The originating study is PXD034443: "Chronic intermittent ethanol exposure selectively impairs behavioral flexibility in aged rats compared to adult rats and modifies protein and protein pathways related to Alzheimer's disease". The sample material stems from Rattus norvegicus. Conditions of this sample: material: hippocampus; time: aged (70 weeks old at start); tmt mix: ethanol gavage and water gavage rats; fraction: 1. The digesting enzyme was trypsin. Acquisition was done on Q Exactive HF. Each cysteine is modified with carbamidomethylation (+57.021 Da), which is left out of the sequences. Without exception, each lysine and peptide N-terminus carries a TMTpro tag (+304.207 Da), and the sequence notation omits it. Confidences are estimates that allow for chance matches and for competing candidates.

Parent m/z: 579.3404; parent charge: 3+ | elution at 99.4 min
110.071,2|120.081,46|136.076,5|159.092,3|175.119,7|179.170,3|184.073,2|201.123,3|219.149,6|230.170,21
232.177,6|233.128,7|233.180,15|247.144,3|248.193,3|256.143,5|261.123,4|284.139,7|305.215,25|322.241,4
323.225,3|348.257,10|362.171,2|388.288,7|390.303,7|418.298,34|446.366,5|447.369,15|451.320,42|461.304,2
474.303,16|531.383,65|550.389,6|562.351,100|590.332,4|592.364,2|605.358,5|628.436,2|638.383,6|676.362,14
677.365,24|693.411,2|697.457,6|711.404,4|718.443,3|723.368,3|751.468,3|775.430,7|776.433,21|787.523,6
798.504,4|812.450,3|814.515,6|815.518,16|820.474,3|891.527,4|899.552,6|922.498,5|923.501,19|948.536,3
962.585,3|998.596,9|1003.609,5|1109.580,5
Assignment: IIPWFVSDVTVR
How sure: very high
Molecular formula: C77[13C]7H131N17[15N]2O20 | Theoretical neutral mass: 1734.9993 Da | Error: +0.0 ppm | Matched intensity: 34% | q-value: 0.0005 | Protein: Damage-control phosphatase ARMT1 (Armt1, Q6AYT5) | Order not fixed by the main ion series: S7-D8, V9-V11
Fragment annotation:
* 175.119 = y1
* 474.303 = y4
* 676.362 = y6
* 775.430 = y7
* 922.498 = y8
* 418.298 = b1
* 531.383 = b2
* 628.436 = b3
* 814.515 = b4
* 390.303 = a1
* 120.081 = imm. F
* 159.092 = imm. W
* 305.215 = cleaved tag